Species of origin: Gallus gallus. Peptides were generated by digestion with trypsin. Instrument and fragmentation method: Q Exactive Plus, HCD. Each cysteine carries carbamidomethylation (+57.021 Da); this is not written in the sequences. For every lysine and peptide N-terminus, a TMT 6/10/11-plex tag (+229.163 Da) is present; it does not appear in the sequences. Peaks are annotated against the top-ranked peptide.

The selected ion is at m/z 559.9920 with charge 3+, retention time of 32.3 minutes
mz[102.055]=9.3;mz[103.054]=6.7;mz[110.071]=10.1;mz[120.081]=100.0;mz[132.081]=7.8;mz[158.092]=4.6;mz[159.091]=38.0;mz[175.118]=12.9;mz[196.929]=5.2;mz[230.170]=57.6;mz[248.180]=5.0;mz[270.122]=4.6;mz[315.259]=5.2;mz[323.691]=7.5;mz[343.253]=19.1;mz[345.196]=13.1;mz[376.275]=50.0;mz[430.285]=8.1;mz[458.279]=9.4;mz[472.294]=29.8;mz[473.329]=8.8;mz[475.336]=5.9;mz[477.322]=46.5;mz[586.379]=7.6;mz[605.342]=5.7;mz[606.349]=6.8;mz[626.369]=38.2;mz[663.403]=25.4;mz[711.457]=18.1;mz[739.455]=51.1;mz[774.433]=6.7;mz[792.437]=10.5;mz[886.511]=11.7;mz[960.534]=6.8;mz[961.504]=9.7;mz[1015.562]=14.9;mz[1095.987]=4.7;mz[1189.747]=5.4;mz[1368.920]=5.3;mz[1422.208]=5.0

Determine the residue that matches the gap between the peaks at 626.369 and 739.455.
The step is 113.086; leucine or isoleucine (L/I) has residue mass 113.084 and matches it.

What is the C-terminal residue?
That is lysine (K).

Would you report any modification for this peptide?
None.

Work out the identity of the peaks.
mz,ion
120.081,imm(F)
230.170,cleaved tag
739.455,b5
376.275,y1
477.322,y2
626.369,b4
159.091,imm(W)
472.294,b2
663.403,y3
343.253,b1
711.457,a5
1015.562,b7
886.511,b6
792.437,y4
102.055,imm(E)
323.691,y3-NH3^2+
774.433,y4-H2O
315.259,a1

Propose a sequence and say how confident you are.
IEPGLFEWTK
Reliability: 99%

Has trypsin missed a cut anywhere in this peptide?
Missed sites: 0.

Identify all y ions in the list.
y1, y2, y3 and y4.

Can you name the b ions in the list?
b1, b2, b4, b5, b6 and b7.